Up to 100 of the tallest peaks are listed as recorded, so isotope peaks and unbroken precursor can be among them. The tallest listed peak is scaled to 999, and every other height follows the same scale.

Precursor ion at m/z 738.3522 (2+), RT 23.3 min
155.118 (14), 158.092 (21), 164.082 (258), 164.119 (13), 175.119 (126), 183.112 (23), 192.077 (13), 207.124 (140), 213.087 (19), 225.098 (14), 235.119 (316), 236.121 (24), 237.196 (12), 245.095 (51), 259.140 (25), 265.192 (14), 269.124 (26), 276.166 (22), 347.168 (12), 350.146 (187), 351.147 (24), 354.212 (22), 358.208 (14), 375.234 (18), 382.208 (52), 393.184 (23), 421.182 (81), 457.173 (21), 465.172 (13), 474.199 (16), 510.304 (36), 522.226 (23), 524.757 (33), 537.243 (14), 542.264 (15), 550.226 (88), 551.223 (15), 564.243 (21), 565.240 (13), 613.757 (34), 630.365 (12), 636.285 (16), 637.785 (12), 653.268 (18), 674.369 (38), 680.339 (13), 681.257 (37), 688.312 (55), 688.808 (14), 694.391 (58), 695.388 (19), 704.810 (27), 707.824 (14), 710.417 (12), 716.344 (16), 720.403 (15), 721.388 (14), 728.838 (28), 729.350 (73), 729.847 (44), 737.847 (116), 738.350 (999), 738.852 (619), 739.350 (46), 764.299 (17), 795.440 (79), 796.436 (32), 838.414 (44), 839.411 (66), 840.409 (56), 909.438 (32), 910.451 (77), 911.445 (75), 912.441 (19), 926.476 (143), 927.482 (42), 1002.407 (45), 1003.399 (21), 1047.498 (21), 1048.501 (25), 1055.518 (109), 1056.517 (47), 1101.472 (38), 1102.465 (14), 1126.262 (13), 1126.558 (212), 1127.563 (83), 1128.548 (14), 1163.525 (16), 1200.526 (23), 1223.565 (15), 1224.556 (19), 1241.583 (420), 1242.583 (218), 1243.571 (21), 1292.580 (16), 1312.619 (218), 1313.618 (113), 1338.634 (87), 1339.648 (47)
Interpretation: [Delta:H(2)C(2)]-HADAEMTGYVVTR
Assignment confidence: very likely, 85%
Other contenders: -
Precursor mass error: +1.6 ppm
Matched intensity: 75%
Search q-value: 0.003
Protein: Mitogen-activated protein kinase 13 (MAPK13, O15264)
Species: Homo sapiens
Measured neutral mass: 1474.690 Da
Residues the ladder does not order: G8-Y9
Identified fragments:
- y1-NH3, 158.092
- b1, 164.082
- y1, 175.119
- a2, 207.124
- b2, 235.119
- b2 13C, 236.121
- y2-NH3, 259.140
- y2, 276.166
- b3, 350.146
- b3 13C, 351.147
- y3-NH3, 358.208
- y3, 375.234
- b4, 421.182
- b5, 550.226
- y6, 694.391
- y6 13C, 695.388
- precursor-H2O++, 729.350
- precursor-H2O++ 13C, 729.847
- precursor++, 738.350
- precursor++ 13C, 738.852
- precursor++ 13C2, 739.350
- b7-H2O, 764.299
- y7, 795.440
- y8, 926.476
- y8 13C, 927.482
- b9, 1002.407
- y9, 1055.518
- y9 13C, 1056.517
- b10, 1101.472
- y10, 1126.558
- y10 13C, 1127.563
- b11, 1200.526
- y11-H2O, 1223.565
- y11-NH3, 1224.556
- y11, 1241.583
- y11 13C, 1242.583
- y12, 1312.619
- y12 13C, 1313.618

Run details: The material is from Homo sapiens. In vitro kinase reaction (2.5 h, 30 °C); SDS-PAGE band excised, reduced, alkylated, in-gel trypsin digest; nano C18 LC (30 min gradient) on Orbitrap Exploris 480, DDA with HCD; phosphosite search with Proteome Discoverer. Recorded for this sample: treatment: SAPK4 (MAPK13) kinase. enzyme=trypsin. How were the spectra acquired? On Orbitrap Exploris 480, using HCD.